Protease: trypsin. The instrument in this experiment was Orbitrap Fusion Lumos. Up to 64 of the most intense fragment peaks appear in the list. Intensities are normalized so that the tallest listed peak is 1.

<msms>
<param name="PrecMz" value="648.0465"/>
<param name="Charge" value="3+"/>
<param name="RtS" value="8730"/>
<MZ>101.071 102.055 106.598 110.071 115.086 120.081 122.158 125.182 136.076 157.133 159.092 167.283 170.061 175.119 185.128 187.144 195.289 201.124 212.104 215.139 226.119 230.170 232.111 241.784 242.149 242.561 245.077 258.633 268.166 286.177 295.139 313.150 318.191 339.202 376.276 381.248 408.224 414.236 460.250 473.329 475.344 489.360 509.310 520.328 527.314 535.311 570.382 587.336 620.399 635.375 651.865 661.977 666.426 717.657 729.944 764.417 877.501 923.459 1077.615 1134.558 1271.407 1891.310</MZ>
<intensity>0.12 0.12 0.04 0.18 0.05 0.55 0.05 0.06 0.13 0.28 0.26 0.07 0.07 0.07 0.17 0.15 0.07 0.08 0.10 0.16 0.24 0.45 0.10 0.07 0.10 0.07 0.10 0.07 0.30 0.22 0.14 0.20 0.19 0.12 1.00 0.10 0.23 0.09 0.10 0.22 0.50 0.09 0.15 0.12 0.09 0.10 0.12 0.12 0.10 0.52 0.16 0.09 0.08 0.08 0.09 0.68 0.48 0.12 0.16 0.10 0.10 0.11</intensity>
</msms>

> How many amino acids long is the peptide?
16 residues long.

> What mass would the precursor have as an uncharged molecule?
1941.118 Da, the result of (m/z minus 1.00728) times 3.

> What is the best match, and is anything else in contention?
AITIAGIPQSIIEC[+57.0215]VK[+229.1629], 99%

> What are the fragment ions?
y1	376.28
y2	475.34
y3	635.38
y3(2+)	318.19
y4	764.42
y5	877.50
y7	1077.62
y9(2+)	651.87
b2	185.13
b3	286.18
b6	527.31
b3-H2O	268.17
b4-H2O	381.25
b6-H2O	509.31
a2	157.13
internal IT-CO	187.14
internal SI	201.12
internal IT	215.14
internal PQ	226.12
internal IAG	242.15
internal PQS-H2O	295.14
internal PQS	313.15
internal IPQ	339.20
immonium Q	101.07
immonium E	102.06
cleaved tag	230.17

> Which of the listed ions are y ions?
y1, y2, y3, y4, y5, y7 and y9.

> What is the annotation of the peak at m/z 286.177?
The peak at m/z 286.177 is b3: the first 3 residues (AIT), charge 1+.

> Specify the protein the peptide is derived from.
K Homology domain-containing protein (PCBP2, A0ABI8A4I4), residues 145 to 160.